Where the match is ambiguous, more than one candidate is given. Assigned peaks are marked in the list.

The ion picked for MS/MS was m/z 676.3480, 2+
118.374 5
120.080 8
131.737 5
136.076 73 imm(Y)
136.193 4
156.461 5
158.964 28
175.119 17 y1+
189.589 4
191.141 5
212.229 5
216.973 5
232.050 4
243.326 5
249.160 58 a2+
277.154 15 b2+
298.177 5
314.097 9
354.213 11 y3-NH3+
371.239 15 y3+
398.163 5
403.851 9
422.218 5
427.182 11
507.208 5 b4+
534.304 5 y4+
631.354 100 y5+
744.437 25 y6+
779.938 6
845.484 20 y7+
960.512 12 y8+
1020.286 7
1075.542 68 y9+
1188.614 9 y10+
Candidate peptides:
#1 YLDDTLPYPVR	secure
Modified residues: none
Chemical formula: C63H94N14O19
Precursor error: -0.4 ppm
Protein: Uncharacterized protein (NCAV_1208, A0A2K5ARX1)
Residues: 257-267

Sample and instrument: The sample was obtained from Candidatus Nitrosocaldus cavascurensis. Sample details: material: cell membrane fraction; medium: freshwater medium with 1 mM ammonium chloride and 1 mM pyruvate; setting: bioreactor batch culture at 68 °C, pH 7.0; extract: n-dodecyl-beta-D-maltoside solubilized membrane proteins, blue-native PAGE gel bands. Proteins were digested with trypsin. Measurements were performed with Q Exactive HF as the instrument. Processing: isotope clusters collapsed and converted to charge 1; other peaks left as measured.